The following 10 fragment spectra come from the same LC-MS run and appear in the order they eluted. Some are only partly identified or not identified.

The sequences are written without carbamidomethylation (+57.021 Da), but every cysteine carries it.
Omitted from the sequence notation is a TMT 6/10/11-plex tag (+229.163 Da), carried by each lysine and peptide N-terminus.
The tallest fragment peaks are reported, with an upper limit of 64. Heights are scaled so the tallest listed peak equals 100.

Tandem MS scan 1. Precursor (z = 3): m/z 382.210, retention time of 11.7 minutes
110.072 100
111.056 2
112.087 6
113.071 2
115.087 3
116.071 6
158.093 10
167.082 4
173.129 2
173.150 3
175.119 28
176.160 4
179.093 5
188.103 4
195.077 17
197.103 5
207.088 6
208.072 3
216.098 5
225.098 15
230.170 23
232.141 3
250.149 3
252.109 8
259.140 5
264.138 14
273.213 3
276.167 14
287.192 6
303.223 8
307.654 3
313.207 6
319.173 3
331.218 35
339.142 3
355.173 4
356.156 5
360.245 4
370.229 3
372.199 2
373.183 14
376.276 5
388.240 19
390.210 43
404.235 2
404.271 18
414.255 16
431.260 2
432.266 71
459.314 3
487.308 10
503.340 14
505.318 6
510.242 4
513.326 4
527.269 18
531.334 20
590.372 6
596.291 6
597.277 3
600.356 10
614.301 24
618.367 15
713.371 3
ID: no confident match
A peptide near this m/z would explain some peaks: TTVSHNTR (3+), giving 175.119 is y1 | 276.167 is y2 | 390.210 is y3 | 432.266 is b2 | 527.269 is y4 | 531.334 is b3 | 614.301 is y5 | 618.367 is b4 | 713.371 is y6

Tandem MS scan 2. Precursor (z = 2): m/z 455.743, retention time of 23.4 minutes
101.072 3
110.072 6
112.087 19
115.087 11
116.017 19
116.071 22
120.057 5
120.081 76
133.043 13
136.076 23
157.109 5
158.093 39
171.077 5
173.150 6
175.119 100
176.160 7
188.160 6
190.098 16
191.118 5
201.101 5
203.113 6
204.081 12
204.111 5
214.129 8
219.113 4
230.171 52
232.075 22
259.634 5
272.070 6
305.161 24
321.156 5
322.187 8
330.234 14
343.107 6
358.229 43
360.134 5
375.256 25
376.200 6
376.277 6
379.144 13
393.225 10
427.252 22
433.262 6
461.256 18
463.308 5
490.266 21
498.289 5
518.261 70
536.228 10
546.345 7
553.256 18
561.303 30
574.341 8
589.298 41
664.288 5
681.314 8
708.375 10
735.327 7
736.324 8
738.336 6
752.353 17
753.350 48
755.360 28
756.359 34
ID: unknown

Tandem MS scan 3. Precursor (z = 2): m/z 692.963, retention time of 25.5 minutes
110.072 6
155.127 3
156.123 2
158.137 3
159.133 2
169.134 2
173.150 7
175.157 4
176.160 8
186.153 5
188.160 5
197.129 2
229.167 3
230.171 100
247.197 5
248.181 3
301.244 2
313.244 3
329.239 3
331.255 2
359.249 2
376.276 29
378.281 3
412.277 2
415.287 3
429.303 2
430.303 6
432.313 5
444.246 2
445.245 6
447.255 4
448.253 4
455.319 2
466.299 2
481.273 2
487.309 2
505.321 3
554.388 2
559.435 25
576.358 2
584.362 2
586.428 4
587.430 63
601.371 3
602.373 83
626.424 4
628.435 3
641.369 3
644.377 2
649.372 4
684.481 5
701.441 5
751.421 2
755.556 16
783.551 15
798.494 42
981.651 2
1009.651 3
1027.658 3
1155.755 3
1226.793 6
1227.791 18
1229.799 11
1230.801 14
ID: none found

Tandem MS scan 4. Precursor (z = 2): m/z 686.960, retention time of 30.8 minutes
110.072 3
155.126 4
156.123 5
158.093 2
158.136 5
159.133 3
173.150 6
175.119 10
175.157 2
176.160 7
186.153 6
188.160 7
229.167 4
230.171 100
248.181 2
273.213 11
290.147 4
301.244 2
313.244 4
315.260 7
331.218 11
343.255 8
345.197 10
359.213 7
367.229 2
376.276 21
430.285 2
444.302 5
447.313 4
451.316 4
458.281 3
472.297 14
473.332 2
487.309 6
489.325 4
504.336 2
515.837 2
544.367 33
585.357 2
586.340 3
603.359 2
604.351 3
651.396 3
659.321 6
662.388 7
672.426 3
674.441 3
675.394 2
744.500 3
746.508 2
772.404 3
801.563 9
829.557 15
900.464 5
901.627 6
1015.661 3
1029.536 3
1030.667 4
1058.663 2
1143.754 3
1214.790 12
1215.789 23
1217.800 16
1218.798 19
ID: no confident match

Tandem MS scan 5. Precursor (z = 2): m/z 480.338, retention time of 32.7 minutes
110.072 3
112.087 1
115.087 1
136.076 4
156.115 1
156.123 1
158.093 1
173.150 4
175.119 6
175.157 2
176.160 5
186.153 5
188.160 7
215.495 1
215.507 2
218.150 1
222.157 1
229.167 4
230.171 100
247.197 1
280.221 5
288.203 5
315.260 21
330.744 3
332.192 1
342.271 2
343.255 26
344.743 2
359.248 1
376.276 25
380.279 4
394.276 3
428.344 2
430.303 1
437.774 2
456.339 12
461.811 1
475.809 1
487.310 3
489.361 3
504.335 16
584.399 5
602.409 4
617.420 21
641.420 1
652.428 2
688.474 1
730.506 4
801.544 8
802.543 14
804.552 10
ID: no peptide assigned

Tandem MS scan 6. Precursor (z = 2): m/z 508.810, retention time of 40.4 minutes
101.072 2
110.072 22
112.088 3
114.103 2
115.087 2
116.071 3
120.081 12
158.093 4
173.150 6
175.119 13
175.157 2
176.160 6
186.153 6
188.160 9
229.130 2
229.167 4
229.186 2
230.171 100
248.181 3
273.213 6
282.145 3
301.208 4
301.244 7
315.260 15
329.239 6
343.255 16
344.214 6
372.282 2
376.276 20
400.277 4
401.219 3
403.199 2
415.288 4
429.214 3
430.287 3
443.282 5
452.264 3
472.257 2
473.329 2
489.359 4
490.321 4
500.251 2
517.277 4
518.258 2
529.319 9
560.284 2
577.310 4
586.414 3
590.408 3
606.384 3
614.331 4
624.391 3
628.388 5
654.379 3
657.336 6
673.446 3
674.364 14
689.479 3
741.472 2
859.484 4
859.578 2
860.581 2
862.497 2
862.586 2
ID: LPPSFAR
Conf.: 0.70
Next best: something unlisted (confidence 0.30)
Interpreted peaks: 175.119 is y1 | 577.310 is y5 | 674.364 is y6 | 343.255 is b1 | 624.391 is b4 | 158.093 is y1-NH3 | 229.130 is y2-NH3 | 560.284 is y5-NH3 | 657.336 is y6-NH3 | 606.384 is b4-H2O | 315.260 is a1 | 282.145 is int PPS | 403.199 is int PSFA | 429.214 is int PPSF | 500.251 is int PPSFA | 112.088 is Imm-R-NH3 | 120.081 is Imm-F | 230.171 is cleaved tag

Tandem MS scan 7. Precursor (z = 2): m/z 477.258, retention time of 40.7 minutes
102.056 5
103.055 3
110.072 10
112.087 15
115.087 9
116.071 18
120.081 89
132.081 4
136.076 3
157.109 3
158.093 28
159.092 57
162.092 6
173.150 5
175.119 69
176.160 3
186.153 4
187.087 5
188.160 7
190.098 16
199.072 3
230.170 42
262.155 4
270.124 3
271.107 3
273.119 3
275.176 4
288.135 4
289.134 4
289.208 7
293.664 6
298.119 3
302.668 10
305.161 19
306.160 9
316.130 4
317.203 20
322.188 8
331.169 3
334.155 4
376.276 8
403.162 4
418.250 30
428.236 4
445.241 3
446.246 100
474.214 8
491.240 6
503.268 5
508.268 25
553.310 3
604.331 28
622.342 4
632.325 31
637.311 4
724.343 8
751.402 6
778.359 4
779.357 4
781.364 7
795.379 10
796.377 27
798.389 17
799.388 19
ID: none found

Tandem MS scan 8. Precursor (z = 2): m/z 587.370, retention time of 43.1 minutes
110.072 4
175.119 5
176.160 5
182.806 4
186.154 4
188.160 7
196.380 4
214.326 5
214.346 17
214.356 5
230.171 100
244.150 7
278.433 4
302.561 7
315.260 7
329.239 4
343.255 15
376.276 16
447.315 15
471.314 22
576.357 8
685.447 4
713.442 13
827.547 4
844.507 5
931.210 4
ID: unidentified

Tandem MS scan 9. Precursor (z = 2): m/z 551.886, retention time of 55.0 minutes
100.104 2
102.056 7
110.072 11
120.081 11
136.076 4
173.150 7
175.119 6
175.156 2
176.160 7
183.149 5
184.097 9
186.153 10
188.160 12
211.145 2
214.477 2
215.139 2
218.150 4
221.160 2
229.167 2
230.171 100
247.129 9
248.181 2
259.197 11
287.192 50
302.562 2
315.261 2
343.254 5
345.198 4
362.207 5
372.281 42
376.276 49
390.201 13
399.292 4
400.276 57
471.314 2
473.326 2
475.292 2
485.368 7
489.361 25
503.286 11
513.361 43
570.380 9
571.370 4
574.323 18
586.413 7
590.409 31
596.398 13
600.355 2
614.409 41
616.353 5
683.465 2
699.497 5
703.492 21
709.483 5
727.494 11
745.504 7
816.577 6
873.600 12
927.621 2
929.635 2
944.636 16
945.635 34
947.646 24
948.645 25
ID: none found

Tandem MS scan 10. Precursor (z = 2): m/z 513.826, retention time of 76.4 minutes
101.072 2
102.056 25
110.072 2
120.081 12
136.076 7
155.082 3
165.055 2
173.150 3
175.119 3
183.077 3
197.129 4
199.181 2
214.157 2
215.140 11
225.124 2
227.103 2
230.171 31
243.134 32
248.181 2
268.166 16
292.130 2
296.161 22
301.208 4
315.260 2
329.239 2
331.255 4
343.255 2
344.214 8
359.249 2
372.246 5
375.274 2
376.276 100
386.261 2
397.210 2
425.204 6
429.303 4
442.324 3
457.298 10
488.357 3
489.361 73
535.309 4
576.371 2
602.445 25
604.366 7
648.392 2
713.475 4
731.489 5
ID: not identified

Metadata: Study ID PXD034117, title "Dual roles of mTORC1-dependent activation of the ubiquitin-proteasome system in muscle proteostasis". Biological source: Mus musculus. Conditions of this sample: material: skeletal muscle. Proteins were proteolysed with trypsin. Note that the instrument was Q Exactive HF.